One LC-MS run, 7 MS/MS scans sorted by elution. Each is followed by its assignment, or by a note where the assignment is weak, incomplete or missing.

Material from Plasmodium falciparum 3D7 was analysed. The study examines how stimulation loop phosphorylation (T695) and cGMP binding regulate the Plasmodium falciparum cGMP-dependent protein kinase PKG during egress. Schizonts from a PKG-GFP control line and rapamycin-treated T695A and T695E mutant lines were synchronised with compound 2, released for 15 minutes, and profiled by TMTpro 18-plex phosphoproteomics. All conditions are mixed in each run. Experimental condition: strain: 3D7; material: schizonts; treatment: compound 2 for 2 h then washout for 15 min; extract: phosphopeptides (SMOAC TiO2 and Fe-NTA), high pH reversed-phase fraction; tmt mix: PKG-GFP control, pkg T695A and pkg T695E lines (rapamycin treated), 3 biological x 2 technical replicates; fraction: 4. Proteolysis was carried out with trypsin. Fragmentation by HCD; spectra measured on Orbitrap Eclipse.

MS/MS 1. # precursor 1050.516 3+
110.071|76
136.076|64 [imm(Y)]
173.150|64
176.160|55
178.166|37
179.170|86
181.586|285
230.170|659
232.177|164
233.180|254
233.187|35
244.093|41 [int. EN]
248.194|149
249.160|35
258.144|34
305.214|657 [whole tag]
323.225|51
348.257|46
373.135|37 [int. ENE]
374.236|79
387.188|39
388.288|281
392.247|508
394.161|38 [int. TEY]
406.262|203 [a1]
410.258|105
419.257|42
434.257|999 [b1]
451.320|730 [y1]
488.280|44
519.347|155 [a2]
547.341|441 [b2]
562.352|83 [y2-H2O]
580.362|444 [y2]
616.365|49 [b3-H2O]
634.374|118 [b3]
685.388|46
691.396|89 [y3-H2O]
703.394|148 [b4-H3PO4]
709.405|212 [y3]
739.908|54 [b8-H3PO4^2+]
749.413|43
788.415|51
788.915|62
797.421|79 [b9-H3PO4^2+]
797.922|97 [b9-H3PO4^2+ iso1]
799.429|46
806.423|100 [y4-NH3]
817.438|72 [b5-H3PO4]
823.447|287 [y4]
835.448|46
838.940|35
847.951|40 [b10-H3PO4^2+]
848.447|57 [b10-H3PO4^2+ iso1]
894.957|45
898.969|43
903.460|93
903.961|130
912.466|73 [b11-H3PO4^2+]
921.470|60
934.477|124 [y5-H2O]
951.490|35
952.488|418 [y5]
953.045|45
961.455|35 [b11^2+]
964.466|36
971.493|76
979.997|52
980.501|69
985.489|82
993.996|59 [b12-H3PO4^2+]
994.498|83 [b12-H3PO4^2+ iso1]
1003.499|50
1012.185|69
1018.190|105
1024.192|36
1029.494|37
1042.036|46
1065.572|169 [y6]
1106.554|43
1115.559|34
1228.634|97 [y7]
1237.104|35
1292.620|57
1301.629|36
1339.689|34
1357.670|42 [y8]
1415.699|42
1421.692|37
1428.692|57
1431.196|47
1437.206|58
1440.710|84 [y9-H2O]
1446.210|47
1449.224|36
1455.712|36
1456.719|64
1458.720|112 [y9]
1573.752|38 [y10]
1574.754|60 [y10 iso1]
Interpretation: [+304.2071]-EISS[+79.9663]NK[+304.2071]NDDTEYIENEEK[+304.2071]
Reliability: strong
Other possibilities: nothing close
Mods: a TMTpro tag on the N-terminus, phosphorylation on S4, a TMTpro tag on K6 and a TMTpro tag on K18; Bond coverage: 13 of 17; Protein match: Pre-mRNA-processing factor 17 (PF3D7_1220100, Q8I5L1)

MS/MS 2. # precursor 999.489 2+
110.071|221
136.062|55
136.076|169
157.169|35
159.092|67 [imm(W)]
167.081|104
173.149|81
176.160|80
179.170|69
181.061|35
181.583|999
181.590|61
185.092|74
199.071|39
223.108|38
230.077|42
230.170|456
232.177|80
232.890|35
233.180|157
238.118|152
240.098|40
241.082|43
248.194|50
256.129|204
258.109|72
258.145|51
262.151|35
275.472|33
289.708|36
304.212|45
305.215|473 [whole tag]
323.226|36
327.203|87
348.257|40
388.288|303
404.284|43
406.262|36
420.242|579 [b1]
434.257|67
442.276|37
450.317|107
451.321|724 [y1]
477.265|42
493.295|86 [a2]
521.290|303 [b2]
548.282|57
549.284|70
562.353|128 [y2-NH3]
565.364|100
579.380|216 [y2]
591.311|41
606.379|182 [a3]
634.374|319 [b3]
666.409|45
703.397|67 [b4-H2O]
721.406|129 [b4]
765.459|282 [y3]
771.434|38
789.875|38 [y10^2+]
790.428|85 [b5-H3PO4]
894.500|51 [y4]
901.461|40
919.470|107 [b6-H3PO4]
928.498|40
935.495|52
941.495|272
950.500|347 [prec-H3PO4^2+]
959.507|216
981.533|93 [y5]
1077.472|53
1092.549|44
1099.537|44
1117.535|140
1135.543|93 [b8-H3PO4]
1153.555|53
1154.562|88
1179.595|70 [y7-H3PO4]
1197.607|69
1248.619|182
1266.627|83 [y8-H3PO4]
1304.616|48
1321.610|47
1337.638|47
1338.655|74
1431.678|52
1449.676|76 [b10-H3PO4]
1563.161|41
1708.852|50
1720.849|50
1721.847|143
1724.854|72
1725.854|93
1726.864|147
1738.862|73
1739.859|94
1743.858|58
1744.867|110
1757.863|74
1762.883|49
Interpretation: [+304.2071]-DTLSS[+79.9663]ESEWQK[+304.2071]
Reliability: moderate
Other possibilities: [+304.2071]-DTLS[+79.9663]SESEWQK[+304.2071] (very weak)
The fragments leave the site open.
Protein match: Uncharacterized protein (PF3D7_0217600, O96256)

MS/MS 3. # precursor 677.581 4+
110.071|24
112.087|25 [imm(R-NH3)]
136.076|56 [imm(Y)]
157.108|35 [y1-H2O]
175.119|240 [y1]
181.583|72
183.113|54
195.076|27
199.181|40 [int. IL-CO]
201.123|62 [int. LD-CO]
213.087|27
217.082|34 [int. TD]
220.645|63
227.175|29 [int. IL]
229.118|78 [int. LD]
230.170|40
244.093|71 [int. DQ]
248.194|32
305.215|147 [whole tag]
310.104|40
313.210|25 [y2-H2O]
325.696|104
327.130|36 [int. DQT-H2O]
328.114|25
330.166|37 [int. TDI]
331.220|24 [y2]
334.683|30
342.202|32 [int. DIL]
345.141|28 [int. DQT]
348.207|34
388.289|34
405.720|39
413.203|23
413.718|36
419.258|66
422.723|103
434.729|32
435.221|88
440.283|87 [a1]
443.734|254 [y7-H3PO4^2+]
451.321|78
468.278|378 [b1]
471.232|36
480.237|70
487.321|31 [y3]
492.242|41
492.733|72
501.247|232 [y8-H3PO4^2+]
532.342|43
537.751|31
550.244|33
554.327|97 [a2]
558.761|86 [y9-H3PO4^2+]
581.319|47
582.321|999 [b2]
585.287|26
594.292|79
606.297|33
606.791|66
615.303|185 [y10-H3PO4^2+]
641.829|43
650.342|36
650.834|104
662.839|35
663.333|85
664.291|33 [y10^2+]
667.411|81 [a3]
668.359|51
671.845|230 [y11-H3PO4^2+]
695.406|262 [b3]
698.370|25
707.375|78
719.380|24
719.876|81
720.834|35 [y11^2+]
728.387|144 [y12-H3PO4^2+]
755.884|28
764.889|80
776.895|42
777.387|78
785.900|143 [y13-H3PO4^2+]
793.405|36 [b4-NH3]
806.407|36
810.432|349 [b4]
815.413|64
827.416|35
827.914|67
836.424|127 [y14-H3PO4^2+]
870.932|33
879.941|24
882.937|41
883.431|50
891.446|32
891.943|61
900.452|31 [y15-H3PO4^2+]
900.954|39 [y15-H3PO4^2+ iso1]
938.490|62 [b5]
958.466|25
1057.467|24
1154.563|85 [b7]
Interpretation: [+304.2071]-YNLDQTDILLDDS[+79.9663]NSERRR
Reliability: weak
Other possibilities: [+304.2071]-YNLDQTDILLDDSNS[+79.9663]ERRR (weak)
The fragments leave the site open.
Protein match: Patatin-like phospholipase, putative (PF3D7_0209100, O96176)

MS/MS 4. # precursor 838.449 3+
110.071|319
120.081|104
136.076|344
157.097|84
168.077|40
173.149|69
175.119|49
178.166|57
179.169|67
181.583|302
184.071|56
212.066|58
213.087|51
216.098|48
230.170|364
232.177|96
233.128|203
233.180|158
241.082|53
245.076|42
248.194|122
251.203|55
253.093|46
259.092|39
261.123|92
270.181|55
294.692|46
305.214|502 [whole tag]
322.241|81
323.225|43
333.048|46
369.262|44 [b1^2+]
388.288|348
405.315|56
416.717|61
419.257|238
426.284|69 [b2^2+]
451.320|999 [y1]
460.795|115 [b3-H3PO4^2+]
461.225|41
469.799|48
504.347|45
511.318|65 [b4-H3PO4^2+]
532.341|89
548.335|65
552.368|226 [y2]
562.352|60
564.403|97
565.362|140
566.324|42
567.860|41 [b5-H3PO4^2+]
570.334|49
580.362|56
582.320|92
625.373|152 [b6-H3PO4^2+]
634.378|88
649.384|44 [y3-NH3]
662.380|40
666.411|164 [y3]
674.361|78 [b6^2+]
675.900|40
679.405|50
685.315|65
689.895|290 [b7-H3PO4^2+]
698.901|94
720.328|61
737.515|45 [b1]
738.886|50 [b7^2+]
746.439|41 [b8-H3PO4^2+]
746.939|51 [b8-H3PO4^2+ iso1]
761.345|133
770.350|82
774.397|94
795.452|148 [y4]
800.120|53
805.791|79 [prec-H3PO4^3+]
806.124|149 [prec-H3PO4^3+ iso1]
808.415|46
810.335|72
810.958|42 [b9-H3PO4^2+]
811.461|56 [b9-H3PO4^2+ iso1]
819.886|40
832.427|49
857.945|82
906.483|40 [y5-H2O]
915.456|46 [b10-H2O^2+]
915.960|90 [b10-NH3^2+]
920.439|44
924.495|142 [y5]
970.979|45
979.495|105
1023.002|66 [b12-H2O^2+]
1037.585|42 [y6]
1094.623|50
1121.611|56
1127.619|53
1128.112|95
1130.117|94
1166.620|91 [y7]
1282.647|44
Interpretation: [+304.2071]-K[+304.2071]NS[+79.9663]TLDEIEENTK[+304.2071]
Reliability: weak
Other possibilities: [+304.2071]-K[+304.2071]NST[+79.9663]LDEIEENTK[+304.2071] (very weak)
The fragments leave the site open.
Protein match: Splicing factor 3B subunit 2, putative (PF3D7_1461600, Q8IKL7)

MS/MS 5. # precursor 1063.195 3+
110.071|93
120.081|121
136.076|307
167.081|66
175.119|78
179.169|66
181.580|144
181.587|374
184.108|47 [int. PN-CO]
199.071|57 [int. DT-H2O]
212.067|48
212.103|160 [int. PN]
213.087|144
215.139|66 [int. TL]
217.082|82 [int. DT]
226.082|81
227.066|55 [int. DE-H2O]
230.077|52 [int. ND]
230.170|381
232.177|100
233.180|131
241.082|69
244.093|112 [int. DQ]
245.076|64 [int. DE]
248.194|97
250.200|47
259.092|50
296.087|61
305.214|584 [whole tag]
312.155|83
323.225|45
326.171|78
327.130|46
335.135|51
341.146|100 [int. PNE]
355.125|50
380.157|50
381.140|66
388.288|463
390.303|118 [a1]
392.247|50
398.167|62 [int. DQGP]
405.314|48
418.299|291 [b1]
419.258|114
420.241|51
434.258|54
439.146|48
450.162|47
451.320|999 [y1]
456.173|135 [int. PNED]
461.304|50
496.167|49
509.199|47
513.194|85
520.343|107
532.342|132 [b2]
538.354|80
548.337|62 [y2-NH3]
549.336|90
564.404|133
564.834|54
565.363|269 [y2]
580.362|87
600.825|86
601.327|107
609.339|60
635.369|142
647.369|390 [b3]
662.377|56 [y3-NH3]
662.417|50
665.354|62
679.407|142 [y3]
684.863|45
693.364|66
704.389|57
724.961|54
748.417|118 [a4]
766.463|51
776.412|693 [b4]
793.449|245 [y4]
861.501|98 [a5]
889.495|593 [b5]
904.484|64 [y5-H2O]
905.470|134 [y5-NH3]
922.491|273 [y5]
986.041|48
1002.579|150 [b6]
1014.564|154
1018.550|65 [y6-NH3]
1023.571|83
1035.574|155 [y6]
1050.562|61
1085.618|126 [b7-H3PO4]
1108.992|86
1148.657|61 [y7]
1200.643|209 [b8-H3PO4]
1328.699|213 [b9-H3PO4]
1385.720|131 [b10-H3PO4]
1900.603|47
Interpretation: [+304.2071]-INDELLT[+79.9663]DQGPNEDTLLENNNK[+304.2071]
Reliability: very strong
Other possibilities: nothing close
Mods: a TMTpro tag on the N-terminus, phosphorylation on T7 and a TMTpro tag on K22; Bond coverage: 13 of 21; Protein match: Rhoptry-associated membrane antigen (PF3D7_0707300, C0H4M0)

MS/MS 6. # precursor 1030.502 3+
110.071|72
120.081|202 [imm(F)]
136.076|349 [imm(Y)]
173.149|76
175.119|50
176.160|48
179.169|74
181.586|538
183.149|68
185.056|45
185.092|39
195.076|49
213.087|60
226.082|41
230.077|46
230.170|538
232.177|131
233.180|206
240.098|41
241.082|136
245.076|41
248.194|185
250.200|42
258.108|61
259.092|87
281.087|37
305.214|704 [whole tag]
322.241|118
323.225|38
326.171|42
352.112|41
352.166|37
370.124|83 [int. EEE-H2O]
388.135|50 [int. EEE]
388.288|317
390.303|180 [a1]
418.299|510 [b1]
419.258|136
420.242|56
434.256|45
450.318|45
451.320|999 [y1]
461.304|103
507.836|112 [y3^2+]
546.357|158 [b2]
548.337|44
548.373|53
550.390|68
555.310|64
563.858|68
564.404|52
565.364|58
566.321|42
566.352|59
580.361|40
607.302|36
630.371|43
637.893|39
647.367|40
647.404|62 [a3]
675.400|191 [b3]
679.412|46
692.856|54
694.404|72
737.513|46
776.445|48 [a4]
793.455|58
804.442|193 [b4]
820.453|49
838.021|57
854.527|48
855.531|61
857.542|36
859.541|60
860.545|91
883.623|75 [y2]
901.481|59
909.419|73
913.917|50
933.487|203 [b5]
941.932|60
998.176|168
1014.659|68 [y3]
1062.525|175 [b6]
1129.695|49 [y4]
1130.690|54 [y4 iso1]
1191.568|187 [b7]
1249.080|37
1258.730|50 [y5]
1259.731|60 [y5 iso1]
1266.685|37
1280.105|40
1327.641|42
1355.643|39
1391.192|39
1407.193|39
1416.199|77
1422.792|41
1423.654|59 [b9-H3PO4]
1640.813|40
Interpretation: [+304.2071]-LQEEEEEYS[+79.9663]FYEDMK[+304.2071]K[+304.2071]
Reliability: moderate
Other possibilities: [+304.2071]-LQEEEEEYSFY[+79.9663]EDMK[+304.2071]K[+304.2071] (very weak); [+304.2071]-LQEEEEEY[+79.9663]SFYEDMK[+304.2071]K[+304.2071] (very weak)
The fragments leave the site open.
Protein match: TFIIS central domain-containing protein, putative (PF3D7_1127800, Q8II85)

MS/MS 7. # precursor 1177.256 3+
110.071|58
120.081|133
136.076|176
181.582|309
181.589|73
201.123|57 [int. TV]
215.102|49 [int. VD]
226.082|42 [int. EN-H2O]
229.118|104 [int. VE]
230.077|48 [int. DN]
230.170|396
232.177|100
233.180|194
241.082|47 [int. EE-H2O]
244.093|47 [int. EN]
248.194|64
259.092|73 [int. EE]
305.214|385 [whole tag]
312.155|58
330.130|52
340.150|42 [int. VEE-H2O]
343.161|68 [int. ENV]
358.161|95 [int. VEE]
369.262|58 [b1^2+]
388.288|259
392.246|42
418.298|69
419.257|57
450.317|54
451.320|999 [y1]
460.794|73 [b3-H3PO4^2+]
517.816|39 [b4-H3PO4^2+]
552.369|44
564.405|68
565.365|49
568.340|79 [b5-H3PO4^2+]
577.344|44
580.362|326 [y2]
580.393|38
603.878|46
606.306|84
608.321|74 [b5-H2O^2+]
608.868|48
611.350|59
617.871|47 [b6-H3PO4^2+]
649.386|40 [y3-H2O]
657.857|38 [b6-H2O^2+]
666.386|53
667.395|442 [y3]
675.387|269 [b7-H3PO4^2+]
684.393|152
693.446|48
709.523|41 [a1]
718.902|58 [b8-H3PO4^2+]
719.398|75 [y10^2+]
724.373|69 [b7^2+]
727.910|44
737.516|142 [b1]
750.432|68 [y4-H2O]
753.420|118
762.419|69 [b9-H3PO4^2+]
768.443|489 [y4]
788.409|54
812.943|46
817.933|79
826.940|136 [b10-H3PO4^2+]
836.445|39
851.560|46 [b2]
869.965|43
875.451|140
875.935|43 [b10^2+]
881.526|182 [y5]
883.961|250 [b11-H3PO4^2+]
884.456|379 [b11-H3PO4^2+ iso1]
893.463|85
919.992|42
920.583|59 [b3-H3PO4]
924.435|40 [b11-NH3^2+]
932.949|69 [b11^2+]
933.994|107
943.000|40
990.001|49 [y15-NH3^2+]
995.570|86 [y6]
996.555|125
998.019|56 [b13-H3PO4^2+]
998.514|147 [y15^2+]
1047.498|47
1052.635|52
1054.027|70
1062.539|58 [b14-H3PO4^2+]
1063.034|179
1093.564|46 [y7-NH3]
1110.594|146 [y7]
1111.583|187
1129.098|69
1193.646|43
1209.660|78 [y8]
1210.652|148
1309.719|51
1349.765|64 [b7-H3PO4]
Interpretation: [+304.2071]-K[+304.2071]NS[+79.9663]NTVDSSENVEEVVDNLTSEK[+304.2071]
Reliability: strong
Other possibilities: nothing close
Mods: a TMTpro tag on the N-terminus, a TMTpro tag on K1, phosphorylation on S3 and a TMTpro tag on K23; Bond coverage: 15 of 22; Protein match: KS1 protein (PF3D7_1441100, Q8IL59)